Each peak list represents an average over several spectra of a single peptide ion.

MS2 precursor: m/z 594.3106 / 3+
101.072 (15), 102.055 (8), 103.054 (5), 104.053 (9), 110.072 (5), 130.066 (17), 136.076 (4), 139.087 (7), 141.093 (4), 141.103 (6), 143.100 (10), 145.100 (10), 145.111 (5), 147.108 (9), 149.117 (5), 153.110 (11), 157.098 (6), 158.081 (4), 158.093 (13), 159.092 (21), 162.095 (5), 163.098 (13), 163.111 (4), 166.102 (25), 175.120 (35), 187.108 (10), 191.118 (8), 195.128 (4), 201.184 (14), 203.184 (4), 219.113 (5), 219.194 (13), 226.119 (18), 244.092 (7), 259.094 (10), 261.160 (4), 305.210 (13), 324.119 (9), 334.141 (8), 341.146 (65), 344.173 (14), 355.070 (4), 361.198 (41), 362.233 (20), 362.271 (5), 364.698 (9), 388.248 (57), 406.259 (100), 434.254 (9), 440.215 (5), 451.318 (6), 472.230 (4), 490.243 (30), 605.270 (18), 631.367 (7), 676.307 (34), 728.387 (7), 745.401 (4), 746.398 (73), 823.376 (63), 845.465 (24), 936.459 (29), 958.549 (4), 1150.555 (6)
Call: (itraq8)-TPQDVIFADEWR, 99%
Mods: an iTRAQ 8-plex tag on the N-terminus; Formula: C74[13C]7H121N20[15N]O24; Monoisotopic mass: 1779.9099 Da; Intensity explained: 66%; Protein's organism: Escherichia coli
Peak assignments: 101.07 -> immonium Q | 102.06 -> immonium E | 158.09 -> y1-NH3 | 159.09 -> immonium W | 175.12 -> y1 | 191.12 -> internal-FA-CO | 219.11 -> internal-FA | 226.12 -> internal-PQ | 244.09 -> internal-QD | 261.16 -> internal-IF | 305.21 -> cleaved tag | 334.14 -> internal-FAD | 341.15 -> internal-PQD | 344.17 -> y2-NH3 | 361.20 -> y2 | 406.26 -> b1 | 440.22 -> internal-PQDV | 472.23 -> y3-H2O | 490.24 -> y3 | 605.27 -> y4 | 631.37 -> b3 | 676.31 -> y5 | 728.39 -> b4-H2O | 746.40 -> b4 | 823.38 -> y6 | 845.47 -> b5 | 936.46 -> y7 | 958.55 -> b6 | 1150.56 -> y9

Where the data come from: Sample source (organism): Escherichia coli. Which fragmentation method? HCD.